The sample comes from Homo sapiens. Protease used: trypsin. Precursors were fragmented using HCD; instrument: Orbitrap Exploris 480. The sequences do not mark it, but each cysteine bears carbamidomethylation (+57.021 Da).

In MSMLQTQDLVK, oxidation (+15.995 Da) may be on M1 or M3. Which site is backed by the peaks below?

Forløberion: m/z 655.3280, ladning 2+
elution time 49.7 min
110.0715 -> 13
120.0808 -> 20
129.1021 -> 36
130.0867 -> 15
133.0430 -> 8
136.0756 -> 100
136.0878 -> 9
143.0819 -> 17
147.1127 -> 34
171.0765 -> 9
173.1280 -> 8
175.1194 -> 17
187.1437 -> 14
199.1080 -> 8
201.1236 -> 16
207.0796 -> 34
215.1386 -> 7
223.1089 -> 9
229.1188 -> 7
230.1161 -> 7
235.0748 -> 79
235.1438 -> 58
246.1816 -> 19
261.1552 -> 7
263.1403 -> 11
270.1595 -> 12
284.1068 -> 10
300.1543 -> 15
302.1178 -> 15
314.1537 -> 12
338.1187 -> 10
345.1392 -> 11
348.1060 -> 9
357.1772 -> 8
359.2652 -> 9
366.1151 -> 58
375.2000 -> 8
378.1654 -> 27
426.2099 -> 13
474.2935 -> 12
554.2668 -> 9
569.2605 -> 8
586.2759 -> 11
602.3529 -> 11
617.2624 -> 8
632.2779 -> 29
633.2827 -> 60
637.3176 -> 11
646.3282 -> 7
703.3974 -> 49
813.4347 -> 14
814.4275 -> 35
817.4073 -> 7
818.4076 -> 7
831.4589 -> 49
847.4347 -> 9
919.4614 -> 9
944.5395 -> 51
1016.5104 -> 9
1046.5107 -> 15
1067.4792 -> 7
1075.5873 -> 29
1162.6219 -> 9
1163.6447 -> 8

The modification is assigned to M1: M(+15.99)SMLQTQDLVK. There is a fit between b2 at 235.0748, y9 at 1075.5873 and y10 at 1162.6219 and M1, and none between b2 at 235.0748, y9 at 1075.5873 and y10 at 1162.6219 and M3.

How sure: 0.99
Peak labels: 129.1021 is y1-18, 130.0867 is y1-17, 147.1127 is y1, 171.0765 is b2-64, 201.1236 is internal DL-28, 207.0796 is a2, 229.1188 is internal DL, 230.1161 is internal QT, 235.0748 is b2, 246.1816 is y2, 302.1178 is b3-64, 338.1187 is a3, 345.1392 is internal TQD, 348.1060 is b3-18, 357.1772 is internal QDL, 359.2652 is y3, 366.1151 is b3, 474.2935 is y4, 602.3529 is y5, 646.3282 is precursor-18(2+), 703.3974 is y6, 814.4275 is y7-17, 831.4589 is y7, 944.5395 is y8, 1075.5873 is y9, 1162.6219 is y10